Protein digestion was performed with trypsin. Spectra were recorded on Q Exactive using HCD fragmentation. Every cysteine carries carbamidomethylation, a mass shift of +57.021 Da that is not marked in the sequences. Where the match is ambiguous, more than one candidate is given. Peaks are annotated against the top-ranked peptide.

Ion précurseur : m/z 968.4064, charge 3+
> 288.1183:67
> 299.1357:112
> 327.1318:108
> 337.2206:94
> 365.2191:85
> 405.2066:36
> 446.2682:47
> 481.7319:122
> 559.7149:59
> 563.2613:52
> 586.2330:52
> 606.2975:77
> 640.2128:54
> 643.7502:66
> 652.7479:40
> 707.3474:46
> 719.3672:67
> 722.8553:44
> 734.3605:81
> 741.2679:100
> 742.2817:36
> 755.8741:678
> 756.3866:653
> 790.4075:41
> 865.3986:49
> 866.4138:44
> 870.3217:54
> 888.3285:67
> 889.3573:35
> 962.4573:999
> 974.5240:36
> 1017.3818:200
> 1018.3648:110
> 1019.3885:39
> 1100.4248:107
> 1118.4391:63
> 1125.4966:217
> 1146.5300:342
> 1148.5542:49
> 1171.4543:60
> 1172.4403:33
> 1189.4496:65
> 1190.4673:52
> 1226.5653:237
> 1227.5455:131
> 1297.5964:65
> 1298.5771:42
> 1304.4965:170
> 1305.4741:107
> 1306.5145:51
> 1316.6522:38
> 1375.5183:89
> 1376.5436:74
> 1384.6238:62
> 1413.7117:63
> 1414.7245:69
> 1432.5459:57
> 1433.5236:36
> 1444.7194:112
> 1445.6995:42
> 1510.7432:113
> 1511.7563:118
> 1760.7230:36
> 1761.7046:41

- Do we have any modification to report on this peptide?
  Yes, the peptide has acetylation on the N-terminus.

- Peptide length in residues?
  Residues: 26.

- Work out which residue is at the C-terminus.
  Residue: arginine (R).

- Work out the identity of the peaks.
  446.2682  y4
606.2975  y5 +C
734.3605  y6 +Q
865.3986  y7 +M
962.4573  y8 +P
481.7319  y8(2+)
1125.4966  y9 +Y
563.2613  y9(2+)
1226.5653  y10 +T
1297.5964  y11 +A
1384.6238  y12 +S
640.2128  b5
741.2679  b6 +T
888.3285  b7 +F
1017.3818  b8 +E
1118.4391  b9 +T
559.7149  b9(2+)
1189.4496  b10 +A
1304.4965  b11 +D
652.7479  b11(2+)
1375.5183  b12 +A
1432.5459  b13 +G
870.3217  b7-18
1100.4248  b9-18
1171.4543  b10-18
586.2330  b10-18(2+)
643.7502  b11-18(2+)
1760.7230  b17-18
288.1183  internal-TAD

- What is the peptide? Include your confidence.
  (ac)-SDEEHTFETADAGSSATYPMQCSALR
Confidence in the match: 99%

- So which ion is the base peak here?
  At m/z 962.4573: y8, corresponding to the last 8 residues (PMQCSALR), charge 1+.

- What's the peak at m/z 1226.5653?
  The peak at m/z 1226.5653 comes from y10, that is, the last 10 residues (TYPMQCSALR), charge 1+.

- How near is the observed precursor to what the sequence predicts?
  The theoretical m/z is 968.4080, which gives an error of -1.7 ppm.